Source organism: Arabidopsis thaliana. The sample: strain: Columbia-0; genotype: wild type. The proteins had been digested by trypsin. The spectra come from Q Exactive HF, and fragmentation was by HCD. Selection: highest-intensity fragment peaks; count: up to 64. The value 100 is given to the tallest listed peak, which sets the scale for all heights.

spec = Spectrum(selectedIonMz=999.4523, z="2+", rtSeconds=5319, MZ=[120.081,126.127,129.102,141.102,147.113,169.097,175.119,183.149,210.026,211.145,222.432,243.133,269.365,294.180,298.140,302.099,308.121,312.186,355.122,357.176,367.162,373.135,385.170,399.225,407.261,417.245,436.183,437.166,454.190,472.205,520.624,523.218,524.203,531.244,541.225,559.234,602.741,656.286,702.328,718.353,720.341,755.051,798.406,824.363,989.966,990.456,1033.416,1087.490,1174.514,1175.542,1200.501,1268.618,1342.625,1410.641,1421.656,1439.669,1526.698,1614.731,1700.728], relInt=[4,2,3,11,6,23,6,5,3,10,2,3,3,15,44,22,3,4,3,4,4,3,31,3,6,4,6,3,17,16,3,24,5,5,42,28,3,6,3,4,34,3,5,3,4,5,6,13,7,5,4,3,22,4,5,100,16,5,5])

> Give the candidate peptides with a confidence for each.
PAESSSPPASSSDFEDLFK
Match confidence: firm, 99%

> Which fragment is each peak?
* 120.081 = immonium F
* 129.102 = y1-H2O
* 141.102 = a2
* 147.113 = y1
* 169.097 = b2
* 294.180 = y2
* 298.140 = b3
* 357.176 = a4
* 367.162 = b4-H2O
* 385.170 = b4
* 407.261 = y3
* 437.166 = internal SSDF
* 454.190 = b5-H2O
* 472.205 = b5
* 541.225 = b6-H2O
* 559.234 = b6
* 656.286 = b7
* 720.341 = y13(2+)
* 798.406 = y6
* 824.363 = b9
* 990.456 = p-H2O(2+)
* 1087.490 = y9
* 1174.514 = y10
* 1200.501 = b13
* 1342.625 = y12
* 1421.656 = y13-H2O
* 1439.669 = y13
* 1526.698 = y14